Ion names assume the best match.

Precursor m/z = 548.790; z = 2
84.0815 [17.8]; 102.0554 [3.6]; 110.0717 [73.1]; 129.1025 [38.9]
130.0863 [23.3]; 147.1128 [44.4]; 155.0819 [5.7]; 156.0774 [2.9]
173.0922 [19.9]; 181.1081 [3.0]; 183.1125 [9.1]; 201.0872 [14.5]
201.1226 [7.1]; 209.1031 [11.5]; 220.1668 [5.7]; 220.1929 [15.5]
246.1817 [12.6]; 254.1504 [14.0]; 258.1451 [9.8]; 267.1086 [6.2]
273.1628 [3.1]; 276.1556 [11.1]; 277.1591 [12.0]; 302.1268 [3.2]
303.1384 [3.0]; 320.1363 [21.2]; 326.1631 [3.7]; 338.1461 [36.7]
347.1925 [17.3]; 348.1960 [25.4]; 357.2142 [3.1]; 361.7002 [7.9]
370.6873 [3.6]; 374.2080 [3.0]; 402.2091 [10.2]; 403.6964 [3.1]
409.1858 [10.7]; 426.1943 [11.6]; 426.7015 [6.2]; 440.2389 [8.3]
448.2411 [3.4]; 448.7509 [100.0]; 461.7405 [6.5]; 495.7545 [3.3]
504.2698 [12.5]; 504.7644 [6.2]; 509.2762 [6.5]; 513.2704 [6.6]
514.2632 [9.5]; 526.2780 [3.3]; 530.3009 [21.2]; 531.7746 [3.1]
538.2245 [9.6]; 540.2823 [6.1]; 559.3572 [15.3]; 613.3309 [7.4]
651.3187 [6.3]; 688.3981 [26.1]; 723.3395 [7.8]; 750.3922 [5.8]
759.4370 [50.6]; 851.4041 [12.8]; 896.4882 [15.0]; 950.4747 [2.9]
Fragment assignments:
  147.1128 y1 +K
  246.1817 y2 +V
  559.3572 y4 +K[+57.0215]Q
  688.3981 y5 +E
  759.4370 y6 +A
  896.4882 y7 +H
  448.7509 y7++
  513.2704 y8++ +E
  201.0872 b2 +AE
  338.1461 b3 +H
  409.1858 b4 +A
  538.2245 b5 +E
  723.3395 b6 +K[+57.0215]
  851.4041 b7 +Q
  950.4747 b8 +V
  129.1025 y1-H2O
  130.0863 y1-NH3
  357.2142 y3-NH3
  440.2389 y7-NH3++
  504.2698 y8-H2O++
  504.7644 y8-NH3++
  320.1363 b3-H2O
  173.0922 a2
  540.2823 precursor-NH3++
  181.1081 internal-HA-CO
  209.1031 internal-HA
  267.1086 internal-EH
  514.2632 internal-AEK[+57.0215]Q
  84.0815 K-NH3 immonium
  102.0554 E immonium
  110.0717 H immonium
Leading candidate: AEHAEK[+57.0215]QVK
Confidence: probable
PTMs: carbamidomethylation on K6
Chemical formula: C46H77N15O16
Intensity explained: 71%
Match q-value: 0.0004
Protein match: Tropomyosin-2 (Tm2, P09491)
Location: 239-247
Taxon: Drosophila melanogaster
Observed mass: 1095.565 Da

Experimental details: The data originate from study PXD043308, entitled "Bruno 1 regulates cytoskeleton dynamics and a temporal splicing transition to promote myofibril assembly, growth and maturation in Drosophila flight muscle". The sample is from Drosophila melanogaster. The sample: material: flight muscle. For digestion, trypsin was used. Instrument: Q Exactive HF, HCD.